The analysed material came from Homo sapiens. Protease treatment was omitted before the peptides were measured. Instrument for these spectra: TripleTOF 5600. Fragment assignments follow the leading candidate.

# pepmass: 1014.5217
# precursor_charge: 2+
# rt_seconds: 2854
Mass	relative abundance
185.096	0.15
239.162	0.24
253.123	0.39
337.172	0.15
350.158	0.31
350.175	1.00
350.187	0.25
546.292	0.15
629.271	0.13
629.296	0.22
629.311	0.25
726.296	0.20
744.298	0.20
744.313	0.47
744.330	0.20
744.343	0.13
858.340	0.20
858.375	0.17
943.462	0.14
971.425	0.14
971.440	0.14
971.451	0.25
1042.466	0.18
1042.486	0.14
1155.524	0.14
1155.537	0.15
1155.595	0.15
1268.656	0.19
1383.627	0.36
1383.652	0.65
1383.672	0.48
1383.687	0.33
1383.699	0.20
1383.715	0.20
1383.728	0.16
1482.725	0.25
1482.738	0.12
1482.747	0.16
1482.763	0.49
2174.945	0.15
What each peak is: {"253.123": "y2 +SF", "350.175": "y3 +P", "546.292": "y5 +PV", "629.296": "b5", "744.313": "b6 +D", "858.375": "b7 +N", "971.440": "b8 +I", "1042.486": "b9 +A", "1268.656": "b11 +II", "1383.672": "b12 +D", "1482.747": "b13 +V", "726.296": "b6-18"}
Candidate peptides:
  DIREDDNIAIIDVPVPSF - 0.99
Modified residues: none | Formula: C90H142N22O31 | Theoretical neutral mass: 2027.0211 Da | Matched intensity: 37% | Cleavages seen: 10 of 17 | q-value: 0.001 | Protein: Integral membrane protein 2A (ITM2A, O43736) | Location: 116-133 | Observed mass: 2027.029 Da | Stretches of unproven order: D1-D5, P14-V15, S17-F18